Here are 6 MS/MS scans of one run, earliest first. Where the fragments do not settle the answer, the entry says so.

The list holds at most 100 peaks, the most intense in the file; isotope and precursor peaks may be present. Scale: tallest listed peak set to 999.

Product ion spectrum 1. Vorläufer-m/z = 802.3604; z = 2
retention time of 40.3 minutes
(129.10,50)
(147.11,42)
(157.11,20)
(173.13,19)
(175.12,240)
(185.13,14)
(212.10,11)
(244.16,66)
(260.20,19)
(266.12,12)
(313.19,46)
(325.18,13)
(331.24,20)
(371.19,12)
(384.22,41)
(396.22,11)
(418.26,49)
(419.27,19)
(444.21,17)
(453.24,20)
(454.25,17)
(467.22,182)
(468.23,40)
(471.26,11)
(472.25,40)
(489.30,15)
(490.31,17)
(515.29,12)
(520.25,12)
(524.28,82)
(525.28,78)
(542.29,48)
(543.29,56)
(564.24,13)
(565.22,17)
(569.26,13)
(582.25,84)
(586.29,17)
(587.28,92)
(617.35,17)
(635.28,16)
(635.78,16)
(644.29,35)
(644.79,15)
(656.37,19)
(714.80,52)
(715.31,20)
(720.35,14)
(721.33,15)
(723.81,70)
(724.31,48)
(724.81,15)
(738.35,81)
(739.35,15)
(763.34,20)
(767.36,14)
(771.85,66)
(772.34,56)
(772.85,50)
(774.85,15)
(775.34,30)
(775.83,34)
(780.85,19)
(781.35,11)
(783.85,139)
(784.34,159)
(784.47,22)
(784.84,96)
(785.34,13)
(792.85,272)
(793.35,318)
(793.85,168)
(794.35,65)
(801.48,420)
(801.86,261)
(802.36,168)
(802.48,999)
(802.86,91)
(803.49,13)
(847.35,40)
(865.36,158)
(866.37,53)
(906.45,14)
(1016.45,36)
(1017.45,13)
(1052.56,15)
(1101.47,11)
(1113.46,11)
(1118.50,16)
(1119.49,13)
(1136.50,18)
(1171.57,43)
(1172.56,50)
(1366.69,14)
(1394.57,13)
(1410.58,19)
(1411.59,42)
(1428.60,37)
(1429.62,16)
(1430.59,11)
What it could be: {"SIDRDYDRDYER as its M+1 isotope": "99%"}
Cleavages seen: 7 of 11
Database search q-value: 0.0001
Assignments:
ion	m/z
y1	175.12
y3	467.22
y4	582.25
y5	738.35
y7	1016.45
y9^2+	644.29
b4	472.25
b5	587.28
b7	865.36
b9	1136.50
b11	1428.60
b11^2+	714.80
y1-H2O	157.11
y4-H2O	564.24
y4-NH3	565.22
y5-NH3	721.33
y8-H2O	1113.46
y9-H2O^2+	635.28
y9-NH3^2+	635.78
b7-H2O	847.35
b11-H2O	1410.58
a2	173.13
p-H2O^2+	792.85
p-NH3^2+	793.35
p^2+	801.86
y3 isotope	468.23
y9^2+ isotope	644.79
b11^2+ isotope	715.31
y5 isotope	739.35
p-NH3^2+ isotope	793.85
p-NH3^2+ 2nd isotope	794.35
p^2+ isotope	802.36
p^2+ 2nd isotope	802.86
b7 isotope	866.37
y7 isotope	1017.45
b11-H2O isotope	1411.59

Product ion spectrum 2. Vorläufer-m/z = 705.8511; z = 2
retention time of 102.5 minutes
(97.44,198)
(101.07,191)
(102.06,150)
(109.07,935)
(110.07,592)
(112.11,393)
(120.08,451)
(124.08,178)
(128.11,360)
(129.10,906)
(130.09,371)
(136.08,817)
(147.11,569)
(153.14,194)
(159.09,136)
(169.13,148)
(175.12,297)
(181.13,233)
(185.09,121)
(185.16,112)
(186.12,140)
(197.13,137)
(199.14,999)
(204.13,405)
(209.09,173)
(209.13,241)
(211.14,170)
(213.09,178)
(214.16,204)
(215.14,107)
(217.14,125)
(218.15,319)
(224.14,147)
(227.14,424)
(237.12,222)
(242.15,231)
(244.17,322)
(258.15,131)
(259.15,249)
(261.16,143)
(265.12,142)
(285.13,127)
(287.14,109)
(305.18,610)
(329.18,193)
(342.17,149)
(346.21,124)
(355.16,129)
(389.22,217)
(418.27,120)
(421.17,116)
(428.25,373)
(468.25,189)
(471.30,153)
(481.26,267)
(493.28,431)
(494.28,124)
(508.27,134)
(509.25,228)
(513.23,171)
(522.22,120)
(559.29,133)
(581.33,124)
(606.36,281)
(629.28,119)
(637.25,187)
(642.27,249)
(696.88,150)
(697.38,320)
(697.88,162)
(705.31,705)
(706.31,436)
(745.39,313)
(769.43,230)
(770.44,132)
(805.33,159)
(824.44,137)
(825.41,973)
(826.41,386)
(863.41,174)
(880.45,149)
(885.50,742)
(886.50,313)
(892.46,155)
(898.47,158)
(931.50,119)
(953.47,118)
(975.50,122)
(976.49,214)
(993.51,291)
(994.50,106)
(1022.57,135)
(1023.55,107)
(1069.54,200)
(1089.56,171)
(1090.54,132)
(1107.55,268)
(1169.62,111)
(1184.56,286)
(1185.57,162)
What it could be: {"(+26)-LSDGNEYLFQAK": "90%"}
Cleavages seen: 9 of 11
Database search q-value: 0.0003
Assignments:
ion	m/z
y1	147.11
y2	218.15
y3	346.21
y4	493.28
y5	606.36
y6	769.43
y7	898.47
y9	1069.54
y10	1184.56
b2	227.14
b3	342.17
b5	513.23
b6	642.27
b7	805.33
y1-H2O	129.10
y1-NH3	130.09
y3-NH3	329.18
y7-H2O	880.45
b2-H2O	209.13
a1	112.11
a2	199.14
int LFQ	389.22
Imm-Q	101.07
Imm-E	102.06
Imm-F	120.08
Imm-Y	136.08
y4 isotope	494.28
y6 isotope	770.44

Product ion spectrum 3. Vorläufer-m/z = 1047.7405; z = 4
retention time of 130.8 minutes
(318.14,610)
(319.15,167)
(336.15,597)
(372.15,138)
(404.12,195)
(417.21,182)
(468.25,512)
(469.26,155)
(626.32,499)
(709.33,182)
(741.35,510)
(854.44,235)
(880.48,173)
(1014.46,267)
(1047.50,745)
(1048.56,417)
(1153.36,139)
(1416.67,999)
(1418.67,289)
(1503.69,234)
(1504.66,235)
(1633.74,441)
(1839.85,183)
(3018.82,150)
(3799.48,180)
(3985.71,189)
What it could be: {"AYTVNQETSYPPPDKVFVC(cam)DQLESPTGFC(cam)LDSAPSHK as its M+3 isotope": "55%", "something unlisted": "45%"}
Assignments:
ion	m/z
y4	468.25
y6	626.32
y7	741.35
y8	854.44
y9	1014.46
y13	1416.67
y14	1503.69
b3	336.15
b3-H2O	318.14
b4-H2O	417.21
int NQE	372.15
int C(cam)DQ	404.12
b3-H2O isotope	319.15
y4 isotope	469.26

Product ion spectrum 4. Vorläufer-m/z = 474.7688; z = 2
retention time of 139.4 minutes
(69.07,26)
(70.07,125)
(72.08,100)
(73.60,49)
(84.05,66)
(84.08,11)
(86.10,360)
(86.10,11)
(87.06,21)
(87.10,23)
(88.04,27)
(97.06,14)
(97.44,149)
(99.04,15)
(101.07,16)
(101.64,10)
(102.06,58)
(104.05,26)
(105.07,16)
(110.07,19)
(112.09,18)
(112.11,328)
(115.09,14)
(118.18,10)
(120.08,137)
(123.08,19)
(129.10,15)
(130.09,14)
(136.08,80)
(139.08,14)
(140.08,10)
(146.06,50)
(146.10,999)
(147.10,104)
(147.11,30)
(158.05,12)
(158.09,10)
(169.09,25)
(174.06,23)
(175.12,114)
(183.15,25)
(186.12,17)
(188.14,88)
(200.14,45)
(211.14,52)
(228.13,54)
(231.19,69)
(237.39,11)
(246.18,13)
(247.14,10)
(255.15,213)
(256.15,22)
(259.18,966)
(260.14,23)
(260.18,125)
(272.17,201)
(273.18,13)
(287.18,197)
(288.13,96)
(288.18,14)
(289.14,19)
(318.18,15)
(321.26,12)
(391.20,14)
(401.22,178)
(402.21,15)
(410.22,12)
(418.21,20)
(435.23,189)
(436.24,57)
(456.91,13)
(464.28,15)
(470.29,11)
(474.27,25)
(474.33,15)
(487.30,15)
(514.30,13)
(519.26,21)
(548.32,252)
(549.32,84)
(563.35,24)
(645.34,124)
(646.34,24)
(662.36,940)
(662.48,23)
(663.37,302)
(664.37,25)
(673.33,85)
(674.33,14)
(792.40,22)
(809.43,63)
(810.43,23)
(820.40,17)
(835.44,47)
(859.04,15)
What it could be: {"(+26)-IFNLYPR": "90%"}
Cleavages seen: 6 of 6
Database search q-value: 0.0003
Assignments:
ion	m/z
y1	175.12
y2	272.17
y3	435.23
y4	548.32
y5	662.36
y6	809.43
b2	287.18
b3	401.22
b4	514.30
y1-NH3	158.09
y2-NH3	255.15
y3-NH3	418.21
y5-NH3	645.34
y6-NH3	792.40
a1	112.11
a2	259.18
int NL-CO	200.14
int NL	228.13
int NLY	391.20
Imm-P	70.07
Imm-L/I	86.10
Imm-N	87.06
Imm-R-NH3	112.09
Imm-F	120.08
Imm-Y	136.08
Imm-L/I isotope	87.10
y2-NH3 isotope	256.15
a2 isotope	260.18
y2 isotope	273.18
b2 isotope	288.18
y3 isotope	436.24
y4 isotope	549.32
y5-NH3 isotope	646.34
y5 isotope	663.37
y5 2nd isotope	664.37
y6 isotope	810.43

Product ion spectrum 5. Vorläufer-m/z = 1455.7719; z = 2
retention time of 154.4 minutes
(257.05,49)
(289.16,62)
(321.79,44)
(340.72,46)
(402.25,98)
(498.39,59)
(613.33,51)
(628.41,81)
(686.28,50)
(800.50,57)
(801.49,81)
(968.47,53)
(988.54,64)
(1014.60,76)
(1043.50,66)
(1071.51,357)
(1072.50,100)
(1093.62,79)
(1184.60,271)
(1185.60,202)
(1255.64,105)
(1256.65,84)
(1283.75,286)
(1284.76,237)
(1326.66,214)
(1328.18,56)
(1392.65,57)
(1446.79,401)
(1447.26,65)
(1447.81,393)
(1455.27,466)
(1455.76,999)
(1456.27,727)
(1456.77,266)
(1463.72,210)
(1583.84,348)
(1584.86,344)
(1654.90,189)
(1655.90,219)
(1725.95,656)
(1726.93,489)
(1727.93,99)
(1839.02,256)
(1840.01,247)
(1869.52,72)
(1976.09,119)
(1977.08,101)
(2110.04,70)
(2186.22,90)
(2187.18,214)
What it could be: {"TTESGFTPLHIAAHYGNVNVATLLLNR as its M+1 isotope": "90%"}
Cleavages seen: 12 of 26
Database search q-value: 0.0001
Assignments:
ion	m/z
y2	289.16
y3	402.25
y5	628.41
y7	800.50
y12	1283.75
y13	1446.79
y14	1583.84
y15	1654.90
y16	1725.95
y17	1839.02
y18	1976.09
y18^2+	988.54
y20	2186.22
y20^2+	1093.62
b10	1071.51
b11	1184.60
b12	1255.64
b13	1326.66
b14	1463.72
b20	2110.04
p^2+	1455.27
y7 isotope	801.49
b11 isotope	1185.60
y12 isotope	1284.76
y13 isotope	1447.81
y14 isotope	1584.86
y15 isotope	1655.90
y17 isotope	1840.01
y18 isotope	1977.08

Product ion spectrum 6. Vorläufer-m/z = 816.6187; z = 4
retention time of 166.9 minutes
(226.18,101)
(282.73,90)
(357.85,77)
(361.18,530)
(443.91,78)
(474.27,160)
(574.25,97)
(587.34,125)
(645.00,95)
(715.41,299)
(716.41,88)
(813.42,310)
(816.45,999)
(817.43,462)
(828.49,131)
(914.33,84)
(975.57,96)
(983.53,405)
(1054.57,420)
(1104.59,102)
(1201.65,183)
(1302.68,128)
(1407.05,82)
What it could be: {"AGQSTEEEM(ox)YNNESAGPAFEEFLQLLGER as its M+1 isotope": "85%", "something unlisted": "15%"}
Cleavages seen: 8 of 28
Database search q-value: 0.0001
Assignments:
ion	m/z
y3	361.18
y4	474.27
y5	587.34
y6	715.41
y7	828.49
y8	975.57
y9	1104.59
b6	574.25

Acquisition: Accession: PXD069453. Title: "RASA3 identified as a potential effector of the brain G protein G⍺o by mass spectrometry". Sample organism: Mus musculus. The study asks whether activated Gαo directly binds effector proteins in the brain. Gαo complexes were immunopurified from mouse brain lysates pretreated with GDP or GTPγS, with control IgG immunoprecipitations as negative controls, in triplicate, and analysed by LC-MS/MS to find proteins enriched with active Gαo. Experimental condition: material: whole brain lysate immunoprecipitate; treatment: control IgG IP; extract: gel plug in-gel tryptic digest. The protease used was trypsin. MS/MS on Q Exactive Plus, fragmentation by HCD.